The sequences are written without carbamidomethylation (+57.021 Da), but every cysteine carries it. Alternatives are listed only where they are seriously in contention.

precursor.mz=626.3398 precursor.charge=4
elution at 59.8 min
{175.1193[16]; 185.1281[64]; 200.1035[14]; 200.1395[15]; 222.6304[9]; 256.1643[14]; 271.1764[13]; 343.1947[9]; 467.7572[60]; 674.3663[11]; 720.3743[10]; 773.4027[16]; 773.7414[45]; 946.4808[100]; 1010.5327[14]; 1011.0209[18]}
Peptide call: ALAAGVKPENIFIEDVREEFVR, fairly high
Calculated mass: 2501.3278 Da | Error: +0.9 ppm | Share of listed intensity explained: 70% | Backbone bonds with an ion: 6 of 21 | Taxon: Caulobacter vibrioides | Neutral mass: 2501.330 Da | Residues the ladder does not order: A1-L2, A4-V6, P8-D15, V16-V21
Fragment ions:
ion	m/z
y1 +R	175.12
y7^2	467.76
y15^2	946.48
y16^2 +K	1010.53
y20^3	773.40
b2 +AL	185.13
b3 +A	256.16
internal-AAG	200.10

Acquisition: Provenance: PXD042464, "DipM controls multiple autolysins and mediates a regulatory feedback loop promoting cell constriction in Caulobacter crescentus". Species of origin: Caulobacter vibrioides. Formaldehyde-crosslinked cells grown in M2G with xylose were lysed (French press, Triton X-100), anti-FLAG magnetic bead pull-down, on-bead trypsin digestion, C18 cleanup, LC-MS/MS on Q Exactive Plus. Enzyme used for proteolysis: trypsin. The spectra come from Q Exactive Plus, and fragmentation was by HCD.